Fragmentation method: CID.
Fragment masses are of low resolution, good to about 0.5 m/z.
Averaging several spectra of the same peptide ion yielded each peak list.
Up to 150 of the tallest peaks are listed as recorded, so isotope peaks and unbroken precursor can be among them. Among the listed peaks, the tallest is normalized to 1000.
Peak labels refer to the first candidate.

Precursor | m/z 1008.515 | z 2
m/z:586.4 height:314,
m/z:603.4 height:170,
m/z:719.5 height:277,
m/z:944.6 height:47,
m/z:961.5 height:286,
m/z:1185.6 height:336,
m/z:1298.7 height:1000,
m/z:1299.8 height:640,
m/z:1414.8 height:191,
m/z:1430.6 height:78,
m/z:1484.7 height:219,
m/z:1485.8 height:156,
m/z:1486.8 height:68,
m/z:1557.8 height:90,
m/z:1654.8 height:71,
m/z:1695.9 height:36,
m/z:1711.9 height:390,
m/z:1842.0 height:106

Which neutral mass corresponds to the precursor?
Subtract 1.00728 from the m/z and multiply the result by 2: 2015.015 Da.

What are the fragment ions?
586.4 [y5]; 961.5 [y8]; 1185.6 [y10]; 1298.7 [y11]; 1484.7 [y13]; 1654.8 [y15]; 603.4 [b4]; 1430.6 [b11]; 1842.0 [b15]; 944.6 [y8-NH3]; 1299.8 [y11 M+1]; 1485.8 [y13 M+1]

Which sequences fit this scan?
[+304.2054]-GVAADLSHC[+57.0215]NTPSQVR (prob. 99%)